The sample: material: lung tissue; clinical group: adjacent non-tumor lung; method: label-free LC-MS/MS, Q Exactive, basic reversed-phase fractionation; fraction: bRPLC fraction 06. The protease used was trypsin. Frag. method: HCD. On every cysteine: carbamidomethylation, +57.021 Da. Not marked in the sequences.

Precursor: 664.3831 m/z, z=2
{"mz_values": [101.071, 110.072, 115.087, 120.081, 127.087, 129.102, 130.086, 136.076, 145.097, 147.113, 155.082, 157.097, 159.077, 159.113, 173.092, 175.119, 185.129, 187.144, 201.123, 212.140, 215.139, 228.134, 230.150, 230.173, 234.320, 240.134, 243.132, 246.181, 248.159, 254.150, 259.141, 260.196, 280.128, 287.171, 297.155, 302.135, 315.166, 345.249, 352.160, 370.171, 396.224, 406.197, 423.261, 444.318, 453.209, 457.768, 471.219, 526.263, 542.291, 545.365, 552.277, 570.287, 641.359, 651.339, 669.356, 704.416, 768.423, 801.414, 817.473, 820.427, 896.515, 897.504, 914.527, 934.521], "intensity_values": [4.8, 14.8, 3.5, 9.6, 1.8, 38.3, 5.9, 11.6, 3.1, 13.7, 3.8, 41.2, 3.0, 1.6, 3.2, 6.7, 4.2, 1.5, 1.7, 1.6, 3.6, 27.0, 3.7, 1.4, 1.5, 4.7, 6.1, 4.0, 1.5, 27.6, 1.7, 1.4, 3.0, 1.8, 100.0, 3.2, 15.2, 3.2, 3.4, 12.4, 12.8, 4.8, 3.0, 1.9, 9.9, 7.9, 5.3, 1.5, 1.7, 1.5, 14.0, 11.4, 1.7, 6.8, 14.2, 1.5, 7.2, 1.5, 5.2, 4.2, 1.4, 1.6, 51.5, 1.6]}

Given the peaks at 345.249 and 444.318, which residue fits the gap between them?
The residue mass of valine (V) is 99.068, which matches the gap of 99.069.

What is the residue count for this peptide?
13 residues.

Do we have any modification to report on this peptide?
Yes, it has carbamylation on the N-terminus.

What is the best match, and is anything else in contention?
(+43.01)-LASVPGSQTVVVK [99%]

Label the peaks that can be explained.
  101.071 Q immonium
  127.087 int. PG-CO
  129.102 a1
  130.086 y1-NH3
  147.113 y1
  155.082 int. PG
  157.097 b1
  159.077 int. AS
  201.123 int. TV
  228.134 b2
  246.181 y2
  254.150 int. VPG
  287.171 a3
  297.155 b3-H2O
  315.166 b3
  345.249 y3
  370.171 int. PGSQ
  396.224 b4-H2O
  444.318 y4
  457.768 y9 2+
  471.219 int. PGSQT
  545.365 y5
  570.287 int. PGSQTV
  817.473 y8
  896.515 y9-H2O
  897.504 y9-NH3
  914.527 y9

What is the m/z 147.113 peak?
m/z 147.113 = y1; the last residue (K), charge 1+.